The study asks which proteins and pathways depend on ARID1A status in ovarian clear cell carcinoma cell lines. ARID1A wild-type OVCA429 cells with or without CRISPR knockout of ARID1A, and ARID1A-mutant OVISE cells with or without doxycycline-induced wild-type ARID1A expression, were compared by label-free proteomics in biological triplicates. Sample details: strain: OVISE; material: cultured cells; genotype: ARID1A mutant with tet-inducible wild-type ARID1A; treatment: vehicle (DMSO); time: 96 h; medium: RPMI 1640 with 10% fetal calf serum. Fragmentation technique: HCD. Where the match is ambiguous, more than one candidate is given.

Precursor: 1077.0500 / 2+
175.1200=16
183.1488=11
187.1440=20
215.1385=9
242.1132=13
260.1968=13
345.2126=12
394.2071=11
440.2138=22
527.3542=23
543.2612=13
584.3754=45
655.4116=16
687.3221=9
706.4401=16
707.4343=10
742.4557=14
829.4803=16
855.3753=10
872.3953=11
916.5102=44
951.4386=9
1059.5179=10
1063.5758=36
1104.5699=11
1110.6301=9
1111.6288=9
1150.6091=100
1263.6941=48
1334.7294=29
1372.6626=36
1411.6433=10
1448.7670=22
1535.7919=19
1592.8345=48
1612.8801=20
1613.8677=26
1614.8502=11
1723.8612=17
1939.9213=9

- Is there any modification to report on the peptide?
  Nope.

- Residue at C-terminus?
  Lysine, i.e. K.

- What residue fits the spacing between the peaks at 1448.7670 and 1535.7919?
  They sit 87.0249 apart, and that matches serine (S) (residue mass 87.0320).

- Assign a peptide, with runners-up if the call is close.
  1. TLGGTMGSNALSFSSSAGPGLLK 99%

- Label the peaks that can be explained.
  187.1440: a(2); 215.1385: b(2); 260.1968: y(2); 527.3542: y(5); 543.2612: b(6)-H2O; 584.3754: y(6); 655.4116: y(7); 829.4803: y(9); 872.3953: b(10)-H2O; 916.5102: y(10); 1063.5758: y(11); 1150.6091: y(12); 1263.6941: y(13); 1334.7294: y(14); 1411.6433: b(15); 1448.7670: y(15); 1535.7919: y(16); 1592.8345: y(17); 1723.8612: y(18)

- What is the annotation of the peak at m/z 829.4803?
  The annotation at m/z 829.4803 is y(9), which stands for the last 9 residues (SSAGPGLLK), charge 1+.

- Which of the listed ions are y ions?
  y2, y5, y6, y7, y9, y10, y11, y12, y13, y14, y15, y16, y17 and y18.

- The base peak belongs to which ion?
  The signal at m/z 1150.6091 is annotated y(12): the last 12 residues (SFSSSAGPGLLK), charge 1+.